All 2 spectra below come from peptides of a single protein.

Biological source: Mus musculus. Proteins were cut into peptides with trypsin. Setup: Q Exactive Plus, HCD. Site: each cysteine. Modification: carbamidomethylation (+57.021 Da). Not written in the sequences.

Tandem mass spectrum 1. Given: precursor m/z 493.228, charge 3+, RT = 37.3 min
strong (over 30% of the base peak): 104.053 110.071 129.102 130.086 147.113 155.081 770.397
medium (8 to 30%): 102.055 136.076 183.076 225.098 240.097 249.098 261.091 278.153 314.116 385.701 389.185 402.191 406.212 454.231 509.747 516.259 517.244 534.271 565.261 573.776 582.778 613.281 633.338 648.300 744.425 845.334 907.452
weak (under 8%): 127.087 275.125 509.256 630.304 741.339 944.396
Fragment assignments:
y1: 147.113
y2: 278.153
y3: 406.212
y4: 534.271
y5: 633.338
y6: 770.397
y6^2: 385.701
y7: 907.452
y7^2: 454.231
y9^2: 582.778
y10^2: 648.300
b2: 183.076
b3: 314.116
b7: 845.334
b8: 944.396
y1-H2O: 129.102
y1-NH3: 130.086
y3-NH3: 389.185
y4-H2O: 516.259
y4-NH3: 517.244
y8-NH3^2: 509.747
y9-H2O^2: 573.776
a2: 155.081
internal ME: 261.091
internal HH: 275.125
Imm-E: 102.055
Imm-M: 104.053
Imm-H: 110.071
Assignment: [Gln->pyro-Glu]-QAMEQHHVQQMK
Posterior probability: 99%

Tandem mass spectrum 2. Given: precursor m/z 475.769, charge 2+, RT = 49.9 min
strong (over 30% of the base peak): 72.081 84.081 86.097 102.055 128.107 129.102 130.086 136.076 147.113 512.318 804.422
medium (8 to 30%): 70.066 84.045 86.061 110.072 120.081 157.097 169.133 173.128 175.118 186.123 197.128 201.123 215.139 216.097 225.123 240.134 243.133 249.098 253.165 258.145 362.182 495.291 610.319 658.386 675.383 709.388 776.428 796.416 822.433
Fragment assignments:
y1: 147.113
b4: 512.318
b5: 675.383
b6: 804.422
y1-H2O: 129.102
y1-NH3: 130.086
y2-H2O: 258.145
b2-NH3: 253.165
b4-NH3: 495.291
a6: 776.428
Imm-E-H2O: 84.045
Imm-K-NH3: 84.081
Imm-L/I: 86.097
Imm-E: 102.055
Imm-Y: 136.076
Assignment: IRLEYEK
Posterior probability: 85%
Could also be: something else (15%)

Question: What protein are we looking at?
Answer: Myosin phosphatase Rho-interacting protein (Mprip, Q5SWZ5).